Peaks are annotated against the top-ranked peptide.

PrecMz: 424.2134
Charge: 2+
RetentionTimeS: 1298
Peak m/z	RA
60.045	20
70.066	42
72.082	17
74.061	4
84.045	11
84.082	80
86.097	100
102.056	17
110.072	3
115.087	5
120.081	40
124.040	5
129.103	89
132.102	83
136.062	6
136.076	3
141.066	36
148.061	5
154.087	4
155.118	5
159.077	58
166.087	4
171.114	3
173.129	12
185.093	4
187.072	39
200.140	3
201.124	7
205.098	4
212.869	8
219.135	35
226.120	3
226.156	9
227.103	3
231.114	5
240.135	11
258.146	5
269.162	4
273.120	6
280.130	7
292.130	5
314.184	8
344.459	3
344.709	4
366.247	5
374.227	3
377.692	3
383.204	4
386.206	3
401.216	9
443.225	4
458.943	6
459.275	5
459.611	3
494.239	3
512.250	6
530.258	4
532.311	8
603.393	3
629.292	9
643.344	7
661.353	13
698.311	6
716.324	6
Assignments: 132.102 (y1) | 219.135 (y2) | 532.311 (y6) | 661.353 (y7) | 187.072 (b2) | 629.292 (b7) | 716.324 (b8) | 201.124 (y2-H2O) | 386.206 (y5-H2O) | 258.146 (y6-NH3(2+)) | 643.344 (y7-H2O) | 698.311 (b8-H2O) | 159.077 (a2) | 273.120 (int GGAS) | 314.184 (int KGGA) | 60.045 (immonium S) | 84.045 (immonium E-H2O) | 84.082 (immonium K-NH3) | 86.097 (immonium L/I) | 102.056 (immonium E)
Possible sequences:
  GEEKGGASL 98%
Chemical formula: C34H58N10O15
Calculated monoisotopic mass: 846.4083 Da
Mass error: +4.6 ppm
Backbone bonds with an ion: 4 of 8
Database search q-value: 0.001
From protein: Neural cell adhesion molecule L1 (L1CAM, P32004)
Residues: 1055-1063
Species: Homo sapiens
Neutral mass: 846.412 Da
Order not fixed by the main ion series: G1-E2, K4-A7

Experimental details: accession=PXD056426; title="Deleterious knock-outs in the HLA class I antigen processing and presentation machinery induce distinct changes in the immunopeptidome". The material is from Homo sapiens. Sample details: strain: HAP1; material: cultured cells; extract: HLA class I immunopeptides (W6/32 immunoprecipitation). Note that the peptides were measured with no protease digestion. The measurements used Q Exactive HF as the mass spectrometer and HCD for fragmentation.